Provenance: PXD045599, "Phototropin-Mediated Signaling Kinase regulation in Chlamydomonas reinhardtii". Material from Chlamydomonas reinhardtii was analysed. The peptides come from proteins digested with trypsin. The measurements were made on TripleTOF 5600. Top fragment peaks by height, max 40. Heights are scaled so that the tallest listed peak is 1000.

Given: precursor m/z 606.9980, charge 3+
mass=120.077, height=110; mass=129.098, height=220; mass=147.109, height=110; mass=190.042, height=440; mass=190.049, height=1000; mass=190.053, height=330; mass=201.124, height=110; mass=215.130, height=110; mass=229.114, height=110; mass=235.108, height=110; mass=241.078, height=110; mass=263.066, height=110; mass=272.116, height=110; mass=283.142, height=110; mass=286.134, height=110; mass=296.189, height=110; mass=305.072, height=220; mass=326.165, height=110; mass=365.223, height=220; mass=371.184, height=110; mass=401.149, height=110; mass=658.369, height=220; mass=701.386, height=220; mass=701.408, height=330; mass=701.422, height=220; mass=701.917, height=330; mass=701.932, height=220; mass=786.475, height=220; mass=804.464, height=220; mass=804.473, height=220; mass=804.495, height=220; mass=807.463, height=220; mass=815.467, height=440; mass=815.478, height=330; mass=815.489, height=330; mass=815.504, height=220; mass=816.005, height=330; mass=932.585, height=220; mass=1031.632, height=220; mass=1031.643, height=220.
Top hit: (ac)-M(ox)DLGDVVVKPVKDFAK (90%)
PTMs: acetylation on the N-terminus and oxidation on M1 | Molecular formula: C82H135N19O25S | Theoretical neutral mass: 1817.9597 Da | Intensity explained: 21% | Backbone bonds with an ion: 5 of 15 | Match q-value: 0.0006 | Species: Chlamydomonas reinhardtii | Precursor neutral mass: 1817.972 Da
Fragment annotation:
mz,ion
190.053,b1
201.124,y2-NH3
365.223,y3
701.408,y13++
804.464,y7
815.467,y15++
1031.632,y9